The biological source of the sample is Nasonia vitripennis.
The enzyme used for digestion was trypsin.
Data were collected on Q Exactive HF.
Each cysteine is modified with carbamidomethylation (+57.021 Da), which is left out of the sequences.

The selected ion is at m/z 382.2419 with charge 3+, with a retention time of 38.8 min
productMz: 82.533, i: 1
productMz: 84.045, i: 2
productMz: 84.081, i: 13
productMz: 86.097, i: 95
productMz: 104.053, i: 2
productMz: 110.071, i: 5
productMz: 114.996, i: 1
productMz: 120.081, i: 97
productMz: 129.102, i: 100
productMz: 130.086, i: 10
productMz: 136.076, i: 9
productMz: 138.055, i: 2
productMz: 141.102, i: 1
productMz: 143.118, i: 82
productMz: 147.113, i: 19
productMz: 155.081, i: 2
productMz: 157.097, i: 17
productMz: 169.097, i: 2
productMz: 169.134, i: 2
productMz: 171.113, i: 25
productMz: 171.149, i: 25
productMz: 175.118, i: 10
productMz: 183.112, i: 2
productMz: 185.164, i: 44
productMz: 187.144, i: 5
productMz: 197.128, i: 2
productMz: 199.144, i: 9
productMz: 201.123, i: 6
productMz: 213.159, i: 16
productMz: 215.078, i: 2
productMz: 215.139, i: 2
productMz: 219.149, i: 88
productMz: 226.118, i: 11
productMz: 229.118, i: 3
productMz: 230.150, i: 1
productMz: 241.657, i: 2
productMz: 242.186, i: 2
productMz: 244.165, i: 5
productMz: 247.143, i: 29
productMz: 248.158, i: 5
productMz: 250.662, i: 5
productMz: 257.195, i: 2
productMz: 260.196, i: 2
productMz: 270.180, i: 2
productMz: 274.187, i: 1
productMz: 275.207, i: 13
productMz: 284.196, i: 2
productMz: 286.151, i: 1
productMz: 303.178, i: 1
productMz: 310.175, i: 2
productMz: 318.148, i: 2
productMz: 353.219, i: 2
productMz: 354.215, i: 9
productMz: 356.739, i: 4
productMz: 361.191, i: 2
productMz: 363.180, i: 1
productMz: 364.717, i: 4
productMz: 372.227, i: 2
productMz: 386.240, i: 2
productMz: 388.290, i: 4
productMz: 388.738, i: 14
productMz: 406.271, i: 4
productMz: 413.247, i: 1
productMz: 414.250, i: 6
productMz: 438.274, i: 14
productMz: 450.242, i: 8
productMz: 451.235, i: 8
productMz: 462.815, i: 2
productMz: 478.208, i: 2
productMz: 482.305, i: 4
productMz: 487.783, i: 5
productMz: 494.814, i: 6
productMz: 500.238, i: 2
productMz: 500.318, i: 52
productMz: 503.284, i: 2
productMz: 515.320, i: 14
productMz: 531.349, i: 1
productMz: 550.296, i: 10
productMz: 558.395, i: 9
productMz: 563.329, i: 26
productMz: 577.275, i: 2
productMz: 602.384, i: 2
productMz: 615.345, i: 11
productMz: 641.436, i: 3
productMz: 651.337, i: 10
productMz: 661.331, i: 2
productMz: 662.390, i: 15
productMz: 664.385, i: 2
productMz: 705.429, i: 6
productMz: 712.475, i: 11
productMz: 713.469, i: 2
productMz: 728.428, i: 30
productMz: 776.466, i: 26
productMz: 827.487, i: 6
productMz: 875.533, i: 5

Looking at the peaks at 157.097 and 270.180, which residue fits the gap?
Delta = 113.083; match: leucine or isoleucine (L/I) (residue mass 113.084).

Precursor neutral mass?
The calculation (m/z − 1.00728) × 3 returns 1143.704 Da.

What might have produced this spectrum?
GVIVAM[Oxidation]GILKK - high

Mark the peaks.
84.081 -> imm(K-NH3) | 86.097 -> imm(L/I) | 104.053 -> imm(M) | 129.102 -> a(2) | 130.086 -> y(1)-NH3 | 147.113 -> y(1) | 157.097 -> b(2) | 242.186 -> a(3) | 257.195 -> y(2)-H2O | 270.180 -> b(3) | 275.207 -> y(2) | 284.196 -> int IVA | 318.148 -> int VAM[Oxidation] | 353.219 -> y(6) 2+ | 356.739 -> y(7)-CH4SO 2+ | 388.290 -> y(3) | 388.738 -> y(7) 2+ | 406.271 -> y(8)-CH4SO 2+ | 438.274 -> y(8) 2+ | 462.815 -> y(9)-CH4SO 2+ | 494.814 -> y(9) 2+ | 558.395 -> y(5) | 641.436 -> y(6)-CH4SO | 705.429 -> y(6) | 776.466 -> y(7) | 875.533 -> y(8)

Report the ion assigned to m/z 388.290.
m/z 388.290: y(3), the last 3 residues (LKK), charge 1+.

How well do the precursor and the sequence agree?
From the calculated m/z, 382.2423, an error of -0.9 ppm follows.